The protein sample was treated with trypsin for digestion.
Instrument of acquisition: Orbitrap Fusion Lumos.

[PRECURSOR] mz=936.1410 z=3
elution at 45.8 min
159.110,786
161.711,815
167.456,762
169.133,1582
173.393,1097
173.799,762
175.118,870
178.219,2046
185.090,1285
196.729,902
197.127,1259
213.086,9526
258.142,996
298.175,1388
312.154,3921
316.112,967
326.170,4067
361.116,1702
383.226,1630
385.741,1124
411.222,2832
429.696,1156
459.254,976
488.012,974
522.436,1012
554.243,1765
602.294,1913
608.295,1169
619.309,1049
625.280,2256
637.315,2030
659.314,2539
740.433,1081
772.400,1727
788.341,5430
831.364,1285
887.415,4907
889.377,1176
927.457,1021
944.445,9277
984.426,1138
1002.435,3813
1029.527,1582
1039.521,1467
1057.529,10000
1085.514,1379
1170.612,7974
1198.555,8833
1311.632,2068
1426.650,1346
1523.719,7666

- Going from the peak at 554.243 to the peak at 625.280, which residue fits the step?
  Delta = 71.037; match: alanine (A) (residue mass 71.037).

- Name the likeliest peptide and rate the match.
  KC[Carbamidomethyl]AEIGIDGLIIPDLPVDVYADEYK (secure)

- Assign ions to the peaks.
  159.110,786 n/a
161.711,815 n/a
167.456,762 n/a
169.133,1582 int. PV-CO
173.393,1097 n/a
173.799,762 n/a
175.118,870 n/a
178.219,2046 n/a
185.090,1285 int. PD-CO
196.729,902 n/a
197.127,1259 int. PV
213.086,9526 int. PD
258.142,996 n/a
298.175,1388 n/a
312.154,3921 int. PVD
316.112,967 int. ADE
326.170,4067 int. IPD
361.116,1702 int. C[Carbamidomethyl]AE
383.226,1630 n/a
385.741,1124 n/a
411.222,2832 int. PVDV
429.696,1156 n/a
459.254,976 n/a
488.012,974 n/a
522.436,1012 n/a
554.243,1765 y4
602.294,1913 b5
608.295,1169 n/a
619.309,1049 n/a
625.280,2256 y5
637.315,2030 int. PDLPVD
659.314,2539 b6
740.433,1081 n/a
772.400,1727 b7
788.341,5430 y6
831.364,1285 n/a
887.415,4907 n/a
889.377,1176 n/a
927.457,1021 n/a
944.445,9277 b9
984.426,1138 y8-H2O
1002.435,3813 y8
1029.527,1582 a10
1039.521,1467 b10-H2O
1057.529,10000 b10
1085.514,1379 n/a
1170.612,7974 b11
1198.555,8833 y10
1311.632,2068 y11
1426.650,1346 n/a
1523.719,7666 y13

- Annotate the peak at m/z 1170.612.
  The ion observed at m/z 1170.612 is b11. It represents the first 11 residues (KCAEIGIDGLI), charge 1+.

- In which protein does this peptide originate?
  Tryptophan synthase alpha chain (trpA, A5FA76), residues 112 to 136.

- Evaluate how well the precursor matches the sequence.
  The calculated m/z equals 936.1455; accordingly, the error equals -4.8 ppm.

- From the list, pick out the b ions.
  b5, b6, b7, b9, b10 and b11.